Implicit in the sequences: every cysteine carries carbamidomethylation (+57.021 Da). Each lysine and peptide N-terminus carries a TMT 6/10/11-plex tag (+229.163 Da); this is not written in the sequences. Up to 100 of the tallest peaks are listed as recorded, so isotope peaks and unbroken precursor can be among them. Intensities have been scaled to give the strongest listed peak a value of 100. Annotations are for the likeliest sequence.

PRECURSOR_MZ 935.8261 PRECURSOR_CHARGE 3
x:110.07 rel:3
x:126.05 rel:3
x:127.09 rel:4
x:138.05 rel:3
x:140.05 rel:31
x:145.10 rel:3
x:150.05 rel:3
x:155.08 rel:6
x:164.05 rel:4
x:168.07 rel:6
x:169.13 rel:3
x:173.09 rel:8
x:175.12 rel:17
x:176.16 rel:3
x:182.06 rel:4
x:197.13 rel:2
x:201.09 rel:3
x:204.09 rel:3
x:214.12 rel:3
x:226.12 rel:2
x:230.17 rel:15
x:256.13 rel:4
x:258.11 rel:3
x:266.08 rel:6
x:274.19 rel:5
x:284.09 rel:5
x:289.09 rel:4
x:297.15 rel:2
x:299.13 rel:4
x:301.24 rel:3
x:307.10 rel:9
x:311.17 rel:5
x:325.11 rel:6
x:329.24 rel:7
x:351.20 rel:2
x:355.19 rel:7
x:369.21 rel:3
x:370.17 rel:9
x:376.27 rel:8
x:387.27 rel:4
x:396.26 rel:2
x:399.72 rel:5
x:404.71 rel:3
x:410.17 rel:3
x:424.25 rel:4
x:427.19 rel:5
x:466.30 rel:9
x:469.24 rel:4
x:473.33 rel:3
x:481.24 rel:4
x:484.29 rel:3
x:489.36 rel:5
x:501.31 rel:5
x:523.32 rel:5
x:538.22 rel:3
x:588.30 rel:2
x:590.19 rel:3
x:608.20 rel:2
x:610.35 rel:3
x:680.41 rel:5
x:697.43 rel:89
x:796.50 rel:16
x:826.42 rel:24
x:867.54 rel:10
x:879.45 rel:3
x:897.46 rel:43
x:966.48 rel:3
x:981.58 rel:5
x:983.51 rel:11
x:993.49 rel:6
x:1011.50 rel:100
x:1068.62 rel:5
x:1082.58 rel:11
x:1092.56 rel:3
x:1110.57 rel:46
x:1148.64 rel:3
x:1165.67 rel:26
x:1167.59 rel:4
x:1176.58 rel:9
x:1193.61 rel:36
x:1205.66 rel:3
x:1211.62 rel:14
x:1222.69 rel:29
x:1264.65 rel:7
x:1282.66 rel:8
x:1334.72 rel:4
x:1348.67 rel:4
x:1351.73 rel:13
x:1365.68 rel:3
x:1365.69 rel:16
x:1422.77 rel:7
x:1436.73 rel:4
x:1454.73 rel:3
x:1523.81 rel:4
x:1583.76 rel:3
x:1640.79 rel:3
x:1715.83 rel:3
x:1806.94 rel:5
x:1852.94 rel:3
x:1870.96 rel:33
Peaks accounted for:
* 110.07 = H immonium
* 127.09 = internal-GP-CO
* 145.10 = internal-TA-CO
* 155.08 = internal-GP
* 169.13 = internal-VP-CO
* 173.09 = internal-TA
* 175.12 = y1
* 197.13 = internal-VP
* 201.09 = internal-EA
* 214.12 = internal-NV
* 230.17 = whole tag
* 258.11 = internal-AEG
* 274.19 = y2
* 299.13 = internal-PSN
* 301.24 = a1
* 311.17 = internal-PVN
* 329.24 = b1
* 370.17 = internal-PSNA
* 387.27 = y3
* 404.71 = b6-H2O^2+
* 424.25 = internal-PVNI
* 466.30 = b2
* 469.24 = internal-PSNAV
* 484.29 = y4-NH3
* 501.31 = y4
* 523.32 = b3
* 610.35 = b4
* 680.41 = y6-NH3
* 697.43 = y6
* 796.50 = y7
* 826.42 = b6
* 867.54 = y8
* 879.45 = b7-H2O
* 897.46 = b7
* 981.58 = y9
* 983.51 = a8
* 993.49 = b8-H2O
* 1011.50 = b8
* 1068.62 = y10
* 1082.58 = a9
* 1092.56 = b9-H2O
* 1110.57 = b9
* 1148.64 = y11-NH3
* 1165.67 = y11
* 1193.61 = b10-H2O
* 1205.66 = y12-NH3
* 1211.62 = b10
* 1222.69 = y12
* 1264.65 = b11-H2O
* 1282.66 = b11
* 1351.73 = y13
* 1365.69 = b12-H2O
* 1422.77 = y14
* 1436.73 = b13-H2O
* 1454.73 = b13
* 1523.81 = y15
Plausible peptides:
1. VHGSSEANVTATAEGPSNAVPVNIVR	high
Molecular formula: C116[13C]4H198N35[15N]O41 | Calculated mass: 2804.4620 Da | Mass error: -2.0 ppm | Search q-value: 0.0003 | Protein match: Calponin-homology (CH) domain-containing protein (NEMVEDRAFT_v1g240553, A7RTE6) | Residues: 479-504 | Taxon: Nematostella vectensis | Measured neutral mass: 2804.456 Da | Residues whose order the peaks leave open: S5-E6, P21-V22

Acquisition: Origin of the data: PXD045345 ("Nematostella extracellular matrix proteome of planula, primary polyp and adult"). organism=Nematostella vectensis. Sample conditions: material: decellularized mesoglea (extracellular matrix). Proteins were subjected to digestion with trypsin. These spectra were measured on Q Exactive.